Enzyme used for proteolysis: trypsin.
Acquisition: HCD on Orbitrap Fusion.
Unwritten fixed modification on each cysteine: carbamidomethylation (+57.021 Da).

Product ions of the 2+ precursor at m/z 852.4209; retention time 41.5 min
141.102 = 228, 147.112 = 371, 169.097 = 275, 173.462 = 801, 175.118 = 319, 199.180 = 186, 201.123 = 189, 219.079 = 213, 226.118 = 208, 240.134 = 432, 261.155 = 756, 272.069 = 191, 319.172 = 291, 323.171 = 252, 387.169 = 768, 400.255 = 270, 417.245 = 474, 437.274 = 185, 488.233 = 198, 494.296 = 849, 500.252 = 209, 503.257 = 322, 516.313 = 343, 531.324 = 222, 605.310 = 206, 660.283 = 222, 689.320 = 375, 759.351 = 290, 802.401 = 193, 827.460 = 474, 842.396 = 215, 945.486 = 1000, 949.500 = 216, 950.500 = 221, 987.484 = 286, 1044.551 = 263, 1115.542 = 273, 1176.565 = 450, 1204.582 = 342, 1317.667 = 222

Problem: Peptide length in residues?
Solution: Its length is 16 residues.

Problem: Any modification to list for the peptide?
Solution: Yes - oxidation on M4.

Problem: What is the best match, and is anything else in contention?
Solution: PAAM[Oxidation]ICVPSGVTEVEK
Confidence: very high
Close rivals: none in contention

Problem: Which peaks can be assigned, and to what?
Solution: y(1)+ at 147.112; y(5)+ at 605.310; y(9)+ at 945.486; y(10)+ at 1044.551; y(11)+ at 1204.582; y(12)+ at 1317.667; b(2)+ at 169.097; b(3)+ at 240.134; b(4)+ at 387.169; b(5)+ at 500.252; b(6)+ at 660.283; b(7)+ at 759.351; b(4)-CH4SO+ at 323.171; a(2)+ at 141.102

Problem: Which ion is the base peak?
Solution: For m/z 945.486, the assignment is y(9)+: the last 9 residues (PSGVTEVEK), charge 1+.

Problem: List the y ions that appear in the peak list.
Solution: y1, y5, y9, y10, y11 and y12.

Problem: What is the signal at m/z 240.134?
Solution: The ion at m/z 240.134 is b(3)+, corresponding to the first 3 residues (PAA), charge 1+.